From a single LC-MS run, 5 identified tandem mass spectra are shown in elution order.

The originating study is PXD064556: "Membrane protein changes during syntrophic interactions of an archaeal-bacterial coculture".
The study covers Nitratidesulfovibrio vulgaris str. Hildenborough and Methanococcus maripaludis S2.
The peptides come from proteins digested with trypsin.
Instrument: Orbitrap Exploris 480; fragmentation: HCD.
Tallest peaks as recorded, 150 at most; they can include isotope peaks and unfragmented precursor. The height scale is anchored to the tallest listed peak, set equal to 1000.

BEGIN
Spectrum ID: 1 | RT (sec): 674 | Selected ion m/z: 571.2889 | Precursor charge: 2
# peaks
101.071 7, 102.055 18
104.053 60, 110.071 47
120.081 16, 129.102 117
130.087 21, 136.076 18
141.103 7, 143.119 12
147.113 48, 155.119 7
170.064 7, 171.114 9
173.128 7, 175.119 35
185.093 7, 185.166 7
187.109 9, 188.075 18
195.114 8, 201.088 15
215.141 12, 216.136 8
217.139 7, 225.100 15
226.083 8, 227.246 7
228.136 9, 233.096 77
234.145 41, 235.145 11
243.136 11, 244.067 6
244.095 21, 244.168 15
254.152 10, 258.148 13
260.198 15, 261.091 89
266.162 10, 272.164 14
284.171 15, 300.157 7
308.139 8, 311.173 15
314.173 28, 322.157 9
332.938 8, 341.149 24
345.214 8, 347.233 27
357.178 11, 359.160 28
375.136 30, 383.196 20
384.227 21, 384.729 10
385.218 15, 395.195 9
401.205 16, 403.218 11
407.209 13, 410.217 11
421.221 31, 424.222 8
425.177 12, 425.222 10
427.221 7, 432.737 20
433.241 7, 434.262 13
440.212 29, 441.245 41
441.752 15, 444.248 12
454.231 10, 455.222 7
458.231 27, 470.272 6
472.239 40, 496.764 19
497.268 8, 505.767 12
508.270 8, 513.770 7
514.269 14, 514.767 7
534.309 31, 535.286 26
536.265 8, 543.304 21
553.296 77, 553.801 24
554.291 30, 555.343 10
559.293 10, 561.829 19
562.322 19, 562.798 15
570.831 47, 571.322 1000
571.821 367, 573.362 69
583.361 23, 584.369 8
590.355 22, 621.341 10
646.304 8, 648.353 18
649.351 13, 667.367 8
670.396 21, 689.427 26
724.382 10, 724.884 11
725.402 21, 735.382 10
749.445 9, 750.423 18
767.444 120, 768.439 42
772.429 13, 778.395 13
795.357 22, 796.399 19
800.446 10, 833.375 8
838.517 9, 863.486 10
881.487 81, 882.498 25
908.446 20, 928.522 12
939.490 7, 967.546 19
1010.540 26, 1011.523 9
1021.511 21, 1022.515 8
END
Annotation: 102.055: imm E, 104.053: imm M, 110.071: imm H, 129.102: y1-H2O+, 130.087: y1-NH3+, 147.113: y1+, 216.136: y2-H2O+, 233.096: a2+, 234.145: y2+, 261.091: b2+, 341.149: int(ENP), 347.233: y3+, 375.136: b3+, 384.227: y7++, 384.729: y7++ M+1, 421.221: int(PSHV), 432.737: y8-NH3++, 433.241: y8-NH3++ M+1, 441.245: y8++, 496.764: y9-H2O++, 497.268: y9-H2O++ M+1, 505.767: y9++, 534.309: int(PSHVI), 583.361: y5+, 584.369: y5+ M+1, 621.341: int(PSHVIS), 670.396: y6+, 749.445: y7-H2O+, 750.423: y7-NH3+, 767.444: y7+, 795.357: b7+, 863.486: y8-H2O+, 881.487: y8+, 908.446: b8+, 1010.540: y9+
Leading candidate: MENPSHVISK - 0.99
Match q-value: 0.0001 | Protein match: HTH cro/C1-type domain-containing protein (MMP0209, Q6M0R0) | Precursor neutral mass: 1140.563 Da

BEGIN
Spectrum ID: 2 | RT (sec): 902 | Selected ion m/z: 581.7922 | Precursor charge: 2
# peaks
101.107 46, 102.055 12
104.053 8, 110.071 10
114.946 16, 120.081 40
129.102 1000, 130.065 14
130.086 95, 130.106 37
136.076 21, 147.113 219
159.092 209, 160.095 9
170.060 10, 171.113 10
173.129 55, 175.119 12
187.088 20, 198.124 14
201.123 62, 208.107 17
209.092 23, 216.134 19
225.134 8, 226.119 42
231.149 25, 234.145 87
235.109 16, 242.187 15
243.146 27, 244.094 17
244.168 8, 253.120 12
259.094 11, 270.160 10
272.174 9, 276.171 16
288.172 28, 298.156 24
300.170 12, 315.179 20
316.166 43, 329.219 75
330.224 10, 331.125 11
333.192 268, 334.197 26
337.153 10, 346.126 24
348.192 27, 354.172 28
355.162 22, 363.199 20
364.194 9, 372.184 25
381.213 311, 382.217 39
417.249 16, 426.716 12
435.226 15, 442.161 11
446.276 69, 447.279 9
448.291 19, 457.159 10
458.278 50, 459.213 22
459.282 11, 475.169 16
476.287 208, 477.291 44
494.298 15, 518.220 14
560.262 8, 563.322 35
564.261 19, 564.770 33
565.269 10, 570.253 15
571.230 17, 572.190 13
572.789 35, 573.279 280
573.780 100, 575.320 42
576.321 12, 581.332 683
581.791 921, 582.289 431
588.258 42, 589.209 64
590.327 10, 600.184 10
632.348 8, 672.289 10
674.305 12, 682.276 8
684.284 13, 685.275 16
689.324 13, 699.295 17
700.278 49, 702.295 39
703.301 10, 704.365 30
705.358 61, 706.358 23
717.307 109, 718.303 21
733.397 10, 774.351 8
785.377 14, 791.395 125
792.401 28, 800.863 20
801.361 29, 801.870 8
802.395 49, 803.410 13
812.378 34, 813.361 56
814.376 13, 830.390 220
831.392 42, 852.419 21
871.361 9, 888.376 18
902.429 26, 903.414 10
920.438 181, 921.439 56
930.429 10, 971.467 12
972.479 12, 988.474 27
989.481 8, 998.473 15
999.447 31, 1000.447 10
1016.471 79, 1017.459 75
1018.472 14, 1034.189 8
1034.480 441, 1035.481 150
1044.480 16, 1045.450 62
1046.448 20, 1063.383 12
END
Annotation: 101.107: a1+, 102.055: imm E, 129.102: y1-H2O+, 130.086: y1-NH3+, 130.106: y1-H2O+ M+1, 147.113: y1+, 159.092: imm W, 160.095: imm W M+1, 225.134: b2-H2O+, 226.119: b2-NH3+, 243.146: b2+, 244.094: int(NE), 259.094: int(EE), 272.174: int(IW-CO), 300.170: int(IW), 315.179: y2-H2O+, 316.166: y2-NH3+, 331.125: int(NES), 333.192: y2+, 334.197: y2+ M+1, 346.126: int(ESE), 355.162: b3-NH3+, 446.276: y3+, 447.279: y3+ M+1, 459.213: int(SEEI), 475.169: int(ESEE), 570.253: b5-H2O+, 572.789: prec-H2O++, 573.279: prec-NH3++, 573.780: prec-NH3++ M+1, 575.320: y4+, 576.321: y4+ M+1, 581.791: prec++, 582.289: prec++ M+1, 588.258: b5+, 699.295: b6-H2O+, 700.278: b6-NH3+, 704.365: y5+, 717.307: b6+, 791.395: y6+, 792.401: y6+ M+1, 802.395: a7+, 812.378: b7-H2O+, 813.361: b7-NH3+, 830.390: b7+, 831.392: b7+ M+1, 902.429: y7-H2O+, 903.414: y7-NH3+, 920.438: y7+, 921.439: y7+ M+1, 988.474: a8+, 989.481: a8+ M+1, 999.447: b8-NH3+, 1000.447: b8-NH3+ M+1, 1016.471: b8+, 1017.459: y8-NH3+, 1034.480: y8+, 1035.481: y8+ M+1
Leading candidate: KNESEEIWK - 0.99
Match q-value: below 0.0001 | Protein match: GMP synthase [glutamine-hydrolyzing] subunit B (guaAB, Q6LYU3) | Precursor neutral mass: 1161.570 Da

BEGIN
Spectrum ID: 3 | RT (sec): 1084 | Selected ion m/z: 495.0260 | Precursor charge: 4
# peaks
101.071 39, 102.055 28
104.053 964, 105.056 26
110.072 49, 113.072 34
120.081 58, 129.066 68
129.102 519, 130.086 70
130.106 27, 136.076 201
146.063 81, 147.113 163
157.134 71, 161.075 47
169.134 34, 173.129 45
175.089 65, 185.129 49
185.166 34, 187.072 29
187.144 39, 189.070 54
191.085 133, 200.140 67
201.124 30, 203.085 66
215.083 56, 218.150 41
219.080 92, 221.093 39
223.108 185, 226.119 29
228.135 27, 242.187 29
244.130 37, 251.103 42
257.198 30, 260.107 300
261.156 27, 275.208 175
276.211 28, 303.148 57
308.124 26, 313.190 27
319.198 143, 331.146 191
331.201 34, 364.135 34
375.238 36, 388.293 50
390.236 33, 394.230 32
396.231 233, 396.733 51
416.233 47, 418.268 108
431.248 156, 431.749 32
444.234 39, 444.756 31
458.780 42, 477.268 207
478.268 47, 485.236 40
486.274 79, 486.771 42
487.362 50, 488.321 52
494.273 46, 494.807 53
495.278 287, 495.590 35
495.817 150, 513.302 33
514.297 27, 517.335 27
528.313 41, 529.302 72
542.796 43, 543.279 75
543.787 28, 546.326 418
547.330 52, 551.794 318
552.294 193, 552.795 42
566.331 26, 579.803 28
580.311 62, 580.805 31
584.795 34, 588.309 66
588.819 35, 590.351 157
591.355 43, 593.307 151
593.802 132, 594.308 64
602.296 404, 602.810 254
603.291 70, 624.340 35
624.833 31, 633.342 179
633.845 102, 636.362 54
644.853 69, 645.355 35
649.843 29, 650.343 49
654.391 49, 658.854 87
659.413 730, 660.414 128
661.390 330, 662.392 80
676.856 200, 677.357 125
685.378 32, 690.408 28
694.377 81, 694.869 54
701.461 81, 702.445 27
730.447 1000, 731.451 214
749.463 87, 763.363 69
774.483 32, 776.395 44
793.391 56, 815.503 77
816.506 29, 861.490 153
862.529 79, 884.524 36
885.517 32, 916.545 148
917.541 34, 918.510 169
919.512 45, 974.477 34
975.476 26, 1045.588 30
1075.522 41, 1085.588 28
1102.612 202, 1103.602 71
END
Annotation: 113.072: b2-H2O++, 120.081: imm F, 129.102: y1-H2O+, 130.086: y1-NH3+, 130.106: y1-H2O+ M+1, 147.113: y1+, 226.119: b2-NH3+, 257.198: y2-H2O+, 275.208: y2+, 276.211: y2+ M+1, 331.201: y6++, 390.236: y3+, 477.268: y4+, 478.268: y4+ M+1, 543.279: b10-NH3++, 551.794: b10++, 552.294: b10++ M+1, 552.795: b10++ M+2, 590.351: y5+, 591.355: y5+ M+1, 593.307: b11-H2O++, 649.843: b12-H2O++, 650.343: b12-NH3++, 658.854: b12++, 661.390: y6+, 662.392: y6+ M+1, 685.378: b13-H2O++, 694.377: b13++, 774.483: y7+
Leading candidate: KNGSIRPSFDTIAISDKK - 0.90
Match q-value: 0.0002 | Protein match: Metallopeptidase family M24:Xaa-Pro dipeptidase/Xaa-Pro aminopeptidase (MMP1204, Q6LXY9) | Precursor neutral mass: 1976.075 Da

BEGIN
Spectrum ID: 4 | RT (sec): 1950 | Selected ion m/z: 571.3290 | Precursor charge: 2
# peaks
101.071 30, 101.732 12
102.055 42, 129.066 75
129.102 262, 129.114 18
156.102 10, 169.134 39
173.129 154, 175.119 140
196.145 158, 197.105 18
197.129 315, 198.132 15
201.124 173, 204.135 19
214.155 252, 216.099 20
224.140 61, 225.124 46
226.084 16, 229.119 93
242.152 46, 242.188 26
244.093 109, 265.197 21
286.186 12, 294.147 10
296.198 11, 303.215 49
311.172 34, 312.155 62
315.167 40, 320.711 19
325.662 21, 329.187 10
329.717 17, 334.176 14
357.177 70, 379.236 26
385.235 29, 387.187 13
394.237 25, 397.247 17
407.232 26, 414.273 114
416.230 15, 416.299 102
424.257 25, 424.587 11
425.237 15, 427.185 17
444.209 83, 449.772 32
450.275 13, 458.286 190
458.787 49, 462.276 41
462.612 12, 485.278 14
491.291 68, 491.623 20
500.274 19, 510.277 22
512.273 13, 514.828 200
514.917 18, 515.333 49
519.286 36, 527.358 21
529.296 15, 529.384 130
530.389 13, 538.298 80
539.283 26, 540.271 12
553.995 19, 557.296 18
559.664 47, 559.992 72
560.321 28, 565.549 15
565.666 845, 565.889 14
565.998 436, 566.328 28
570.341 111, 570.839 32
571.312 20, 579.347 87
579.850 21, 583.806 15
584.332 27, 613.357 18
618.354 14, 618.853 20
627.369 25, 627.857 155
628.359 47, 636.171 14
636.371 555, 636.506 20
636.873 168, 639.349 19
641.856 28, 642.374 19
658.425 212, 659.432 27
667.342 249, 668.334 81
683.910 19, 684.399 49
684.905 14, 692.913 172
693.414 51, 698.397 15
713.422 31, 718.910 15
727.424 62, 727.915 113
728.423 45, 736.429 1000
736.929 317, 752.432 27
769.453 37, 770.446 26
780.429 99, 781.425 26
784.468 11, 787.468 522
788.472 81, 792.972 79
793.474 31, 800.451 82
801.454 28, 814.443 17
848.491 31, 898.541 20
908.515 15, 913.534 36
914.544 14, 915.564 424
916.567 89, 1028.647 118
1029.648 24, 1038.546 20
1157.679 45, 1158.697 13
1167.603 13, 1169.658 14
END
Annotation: 129.102: y1-H2O+, 201.124: a2+, 204.135: y2+, 229.119: b2+, 397.247: y4-NH3+, 414.273: y4+, 500.274: b5+, 527.358: y5+, 713.422: y7+, 800.451: y8+, 801.454: y8+ M+1, 913.534: y9+, 914.544: y9+ M+1
Leading candidate: DLLSADIPIGK - 0.90
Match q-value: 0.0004 | Protein match: Chorismate-pyruvate lyase (MMP0543, Q6LZT0) | Precursor neutral mass: 1140.643 Da
Probably co-isolated: QISLNEIKEELLKR/3 at m/z 571.67, with 175.119: y1+, 242.152: b2+, 303.215: y2+, 416.299: y3+, 529.384: y4+, 658.425: y5+, 787.468: y6+, 915.564: y7+, 1028.647: y8+

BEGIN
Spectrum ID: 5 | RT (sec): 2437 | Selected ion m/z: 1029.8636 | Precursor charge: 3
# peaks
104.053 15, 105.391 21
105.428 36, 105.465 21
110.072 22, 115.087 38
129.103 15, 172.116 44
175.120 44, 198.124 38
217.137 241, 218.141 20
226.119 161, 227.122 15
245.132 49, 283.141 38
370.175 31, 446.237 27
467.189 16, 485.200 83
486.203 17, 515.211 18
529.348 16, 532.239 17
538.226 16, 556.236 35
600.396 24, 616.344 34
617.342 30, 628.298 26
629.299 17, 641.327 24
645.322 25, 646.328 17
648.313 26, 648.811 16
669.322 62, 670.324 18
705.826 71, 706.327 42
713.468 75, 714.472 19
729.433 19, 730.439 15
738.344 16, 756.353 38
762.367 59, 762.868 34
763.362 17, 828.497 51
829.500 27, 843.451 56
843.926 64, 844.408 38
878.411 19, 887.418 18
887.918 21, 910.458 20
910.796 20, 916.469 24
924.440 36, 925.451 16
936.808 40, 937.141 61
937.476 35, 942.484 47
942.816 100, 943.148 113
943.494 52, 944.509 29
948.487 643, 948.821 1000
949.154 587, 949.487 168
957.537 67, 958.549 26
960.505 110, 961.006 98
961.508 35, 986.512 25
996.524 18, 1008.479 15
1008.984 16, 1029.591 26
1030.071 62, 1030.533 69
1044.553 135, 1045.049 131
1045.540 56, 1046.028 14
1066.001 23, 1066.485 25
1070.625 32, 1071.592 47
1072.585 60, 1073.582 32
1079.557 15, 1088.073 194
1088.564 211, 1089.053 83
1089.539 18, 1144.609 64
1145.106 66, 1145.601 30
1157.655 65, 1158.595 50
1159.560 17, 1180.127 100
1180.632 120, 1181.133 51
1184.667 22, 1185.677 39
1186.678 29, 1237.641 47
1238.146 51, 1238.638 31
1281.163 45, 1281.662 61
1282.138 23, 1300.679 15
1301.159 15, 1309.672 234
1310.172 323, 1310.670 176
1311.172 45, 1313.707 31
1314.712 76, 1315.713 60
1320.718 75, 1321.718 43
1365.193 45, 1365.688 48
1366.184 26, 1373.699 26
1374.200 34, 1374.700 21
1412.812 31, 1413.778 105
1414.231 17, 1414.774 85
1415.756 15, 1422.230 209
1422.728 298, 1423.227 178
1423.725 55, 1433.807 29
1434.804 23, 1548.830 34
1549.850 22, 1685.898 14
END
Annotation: 104.053: imm M, 110.072: imm H, 175.120: y1+, 198.124: int(PQ-CO), 217.137: a2+, 218.141: a2+ M+1, 226.119: int(PQ), 227.122: int(PQ) M+1, 245.132: b2+, 283.141: int(PQG), 370.175: int(PQGS), 485.200: int(PQGSD), 486.203: int(PQGSD) M+1, 529.348: y4+, 556.236: int(PQGSDA), 713.468: y6+, 714.472: y6+ M+1, 828.497: y7+, 829.500: y7+ M+1, 843.451: y14++, 948.487: y26+++, 948.821: y26+++ M+1, 949.154: y26+++ M+2, 949.487: y26+++ M+3, 957.537: y8+, 958.549: y8+ M+1, 960.505: y16++, 961.006: y16++ M+1, 961.508: y16++ M+2, 1044.553: y18++, 1045.049: y18++ M+1, 1070.625: y9+, 1088.073: y19++, 1144.609: y20++, 1145.106: y20++ M+1, 1145.601: y20++ M+2, 1157.655: y10+, 1180.127: y21++, 1180.632: y21++ M+1, 1181.133: y21++ M+2, 1237.641: y22++, 1238.146: y22++ M+1, 1238.638: y22++ M+2, 1281.163: y23++, 1281.662: y23++ M+1, 1300.679: y24-H2O++, 1301.159: y24-NH3++, 1309.672: y24++, 1310.172: y24++ M+1, 1310.670: y24++ M+2, 1311.172: y24++ M+3, 1320.718: y11+, 1321.718: y11+ M+1, 1365.193: y25-NH3++, 1365.688: y25-NH3++ M+1, 1366.184: y25-NH3++ M+2, 1373.699: y25++, 1374.200: y25++ M+1, 1374.700: y25++ M+2, 1422.230: y26++, 1422.728: y26++ M+1, 1423.227: y26++ M+2, 1423.725: y26++ M+3, 1433.807: y12+, 1434.804: y12+ M+1, 1548.830: y13+, 1685.898: y14+
Leading candidate: MIPQGSDAISPAPHHDIYSIEDLAQLIR - 0.99
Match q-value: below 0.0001 | Protein match: Archaeal glutamate synthase [NADPH] (gltB, Q6M137) | Precursor neutral mass: 3086.569 Da
Probably co-isolated: TTTNNIVEIQDVLGIEAAR/2 at m/z 1029.04, with 446.237: y4+, 532.239: b5+, 616.344: y6+, 645.322: b6+, 729.433: y7+, 986.512: b9+, 1184.667: y11+, 1313.707: y12+